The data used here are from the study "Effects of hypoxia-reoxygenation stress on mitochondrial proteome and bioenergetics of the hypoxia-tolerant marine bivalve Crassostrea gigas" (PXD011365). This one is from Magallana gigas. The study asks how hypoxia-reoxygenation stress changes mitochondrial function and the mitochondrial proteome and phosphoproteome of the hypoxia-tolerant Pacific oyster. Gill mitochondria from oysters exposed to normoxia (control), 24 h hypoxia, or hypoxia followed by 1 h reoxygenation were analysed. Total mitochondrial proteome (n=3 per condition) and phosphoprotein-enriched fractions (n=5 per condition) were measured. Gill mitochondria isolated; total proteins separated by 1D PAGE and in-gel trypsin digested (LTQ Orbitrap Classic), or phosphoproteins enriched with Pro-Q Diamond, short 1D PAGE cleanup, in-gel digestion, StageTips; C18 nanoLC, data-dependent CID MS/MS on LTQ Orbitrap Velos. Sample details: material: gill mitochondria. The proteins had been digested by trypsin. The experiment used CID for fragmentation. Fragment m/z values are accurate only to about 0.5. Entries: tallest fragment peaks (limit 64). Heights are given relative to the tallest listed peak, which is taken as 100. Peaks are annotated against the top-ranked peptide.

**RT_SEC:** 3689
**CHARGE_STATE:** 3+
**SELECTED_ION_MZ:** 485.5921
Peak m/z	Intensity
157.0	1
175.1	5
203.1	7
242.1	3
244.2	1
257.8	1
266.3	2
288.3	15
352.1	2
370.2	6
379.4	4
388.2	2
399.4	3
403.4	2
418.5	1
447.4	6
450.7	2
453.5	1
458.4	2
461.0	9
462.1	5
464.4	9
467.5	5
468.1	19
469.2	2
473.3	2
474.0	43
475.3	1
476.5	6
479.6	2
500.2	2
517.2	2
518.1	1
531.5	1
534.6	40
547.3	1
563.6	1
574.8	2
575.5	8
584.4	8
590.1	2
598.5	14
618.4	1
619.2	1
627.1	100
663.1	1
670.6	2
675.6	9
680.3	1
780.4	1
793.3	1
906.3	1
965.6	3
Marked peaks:
mz,ion
288.3,y2 +LR
403.4,y3 +D
266.3,y4++ +K
379.4,y6++ +LI
461.0,y7++ +Y
534.6,y8++ +F
598.5,y9++ +Q
399.4,y9+++
627.1,y10++ +G
670.6,y11++ +S
447.4,y11+++
203.1,b2 +DS
584.4,b10++
242.1,b3-H2O
517.2,b5-H2O
575.5,b10-H2O++
Peptide call: DSGQFYLIKDLR [near certain]
Modified residues: none | Molecular formula: C66H103N17O20 | Calculated mass: 1453.7565 Da | Precursor error: -1.4 ppm | Bonds covered: 9 of 11 | Neutral mass: 1453.754 Da